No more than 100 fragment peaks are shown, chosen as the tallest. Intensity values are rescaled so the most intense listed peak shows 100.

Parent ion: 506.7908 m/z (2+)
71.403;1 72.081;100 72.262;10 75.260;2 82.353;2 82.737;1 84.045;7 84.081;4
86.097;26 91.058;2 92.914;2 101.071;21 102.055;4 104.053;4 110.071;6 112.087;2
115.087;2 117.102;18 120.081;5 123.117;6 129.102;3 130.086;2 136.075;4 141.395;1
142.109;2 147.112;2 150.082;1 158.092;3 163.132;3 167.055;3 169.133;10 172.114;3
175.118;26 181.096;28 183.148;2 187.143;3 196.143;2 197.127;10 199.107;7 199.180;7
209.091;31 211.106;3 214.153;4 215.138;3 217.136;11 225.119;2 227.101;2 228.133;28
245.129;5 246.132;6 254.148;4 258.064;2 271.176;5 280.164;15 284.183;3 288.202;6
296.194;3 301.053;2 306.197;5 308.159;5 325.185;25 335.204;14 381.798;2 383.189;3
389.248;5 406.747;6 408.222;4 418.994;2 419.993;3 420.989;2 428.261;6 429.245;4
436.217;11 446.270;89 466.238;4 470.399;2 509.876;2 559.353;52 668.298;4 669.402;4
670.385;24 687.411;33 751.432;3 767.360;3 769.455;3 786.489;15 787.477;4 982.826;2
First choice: EPVQIGTLR
ID confidence: 99%
Formula: C44H77N13O14 | Intensity explained: 69% | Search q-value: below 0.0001 | From protein: DUF6754 domain-containing protein (NITMOv2_3300, A0A0K2GFG0) | Protein positions: 363-371 | Taxon: Nitrospira moscoviensis
Interpreted peaks:
- Imm-V, 72.081
- Imm-E-H2O, 84.045
- Imm-L/I, 86.097
- Imm-Q, 101.071
- a1, 102.055
- Imm-R-NH3, 112.087
- y1-NH3, 158.092
- PV-CO internal, 169.133
- y1, 175.118
- TL-CO internal, 187.143
- PV internal, 197.127
- a2, 199.107
- b2-H2O, 209.091
- TL internal, 215.138
- b2, 227.101
- VQ internal, 228.133
- y2-NH3, 271.176
- y2, 288.202
- b3-H2O, 308.159
- PVQ internal, 325.185
- y6-H2O++, 335.204
- y3, 389.248
- y4-H2O, 428.261
- y4-NH3, 429.245
- b4-H2O, 436.217
- y4, 446.270
- y5, 559.353
- y6-H2O, 669.402
- y6-NH3, 670.385
- y6, 687.411
- y7-NH3, 769.455

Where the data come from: This sample is of Nitrospira moscoviensis origin. Conditions of this sample: run type: fraction series; strain: M-1; genome: NZ_CP011801.1; material: cells; medium: NOB mineral salts medium with nitrite; setting: membrane bioreactor, steady state; extract: soluble protein fraction, high pH reversed-phase fractionated; fraction: high pH fraction 8. Proteins were subjected to digestion with trypsin. Spectrometer: Q Exactive.